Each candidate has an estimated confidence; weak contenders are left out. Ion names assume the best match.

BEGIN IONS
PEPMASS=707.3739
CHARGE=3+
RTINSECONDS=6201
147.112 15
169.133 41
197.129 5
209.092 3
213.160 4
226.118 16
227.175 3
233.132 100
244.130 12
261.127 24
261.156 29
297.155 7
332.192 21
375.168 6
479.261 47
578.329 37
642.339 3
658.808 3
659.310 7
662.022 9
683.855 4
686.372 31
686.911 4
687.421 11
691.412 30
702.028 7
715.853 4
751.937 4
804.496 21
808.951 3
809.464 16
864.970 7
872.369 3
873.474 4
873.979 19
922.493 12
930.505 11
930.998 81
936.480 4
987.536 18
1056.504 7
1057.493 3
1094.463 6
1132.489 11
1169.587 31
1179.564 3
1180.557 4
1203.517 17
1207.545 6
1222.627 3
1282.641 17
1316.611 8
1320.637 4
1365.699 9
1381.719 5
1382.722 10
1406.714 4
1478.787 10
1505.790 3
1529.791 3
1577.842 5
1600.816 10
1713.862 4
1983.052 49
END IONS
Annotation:
- 147.112: y1
- 261.156: y2
- 332.192: y3
- 479.261: y4
- 578.329: y5
- 691.412: y6
- 804.496: y7
- 686.911: y12^2
- 808.951: y14^2
- 873.474: y15^2
- 930.505: y16^2
- 261.127: b2
- 375.168: b3
- 1132.489: b9
- 1203.517: b10
- 1316.611: b11
- 658.808: b11^2
- 244.130: y2-NH3
- 864.970: y15-NH3^2
- 197.129: b2-CH4SO
- 1365.699: b12-CH4SO
- 1478.787: b13-CH4SO
- 1577.842: b14-CH4SO
- 233.132: a2
- 213.160: internal LV
- 227.175: internal LL
Leading candidate: M(+15.99)LNEDELRDALLLVFANK
Confidence in the match: firm
Mods: oxidation on M1; Calculated monoisotopic mass: 2119.0983 Da; Explained intensity: 49%; Backbone bonds with an ion: 13 of 17; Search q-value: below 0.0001; Protein match: ADP-ribosylation factor (SMACR_01609, A0A8S9A3R3); Position in protein: 113-130; Species: Sordaria macrospora; Precursor neutral mass: 2119.100 Da; Order taken from the database: M1-L2, D5-E6, L7-D9

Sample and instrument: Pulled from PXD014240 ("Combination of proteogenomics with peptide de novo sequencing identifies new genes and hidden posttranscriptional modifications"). The sample material stems from Sordaria macrospora. Peptides were produced with trypsin as the protease.